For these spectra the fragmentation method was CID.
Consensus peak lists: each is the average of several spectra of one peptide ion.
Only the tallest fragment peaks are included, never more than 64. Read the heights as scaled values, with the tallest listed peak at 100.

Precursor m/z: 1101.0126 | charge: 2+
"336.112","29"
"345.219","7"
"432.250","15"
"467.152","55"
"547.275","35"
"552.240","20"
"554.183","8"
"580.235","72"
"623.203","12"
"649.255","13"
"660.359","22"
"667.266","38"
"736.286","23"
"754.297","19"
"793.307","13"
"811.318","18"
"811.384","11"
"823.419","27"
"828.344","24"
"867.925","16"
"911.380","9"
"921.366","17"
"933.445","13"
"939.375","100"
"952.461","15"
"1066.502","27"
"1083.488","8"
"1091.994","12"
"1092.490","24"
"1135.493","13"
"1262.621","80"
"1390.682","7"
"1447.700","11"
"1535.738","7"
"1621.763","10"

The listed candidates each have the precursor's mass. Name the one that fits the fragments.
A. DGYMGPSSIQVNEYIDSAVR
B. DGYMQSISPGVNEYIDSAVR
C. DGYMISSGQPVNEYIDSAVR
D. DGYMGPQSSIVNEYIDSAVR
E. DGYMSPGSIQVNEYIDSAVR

Choose C, DGYMISSGQPVNEYIDSAVR.

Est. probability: 0.99
Interpreted peaks: 345.219 y3+, 432.250 y4+, 547.275 y5+, 660.359 y6+, 823.419 y7+, 952.461 y8+, 1066.502 y9+, 1262.621 y11+, 1390.682 y12+, 1447.700 y13+, 1621.763 y15+, 811.384 y15++, 867.925 y16++, 933.445 y17++, 336.112 b3+, 467.152 b4+, 580.235 b5+, 667.266 b6+, 754.297 b7+, 811.318 b8+, 939.375 b9+, 1135.493 b11+, 649.255 b6-H2O+, 736.286 b7-H2O+, 793.307 b8-H2O+, 921.366 b9-H2O+, 552.240 a5+, 911.380 a9+, 1091.994 precursor-H2O++, 1092.490 precursor-NH3++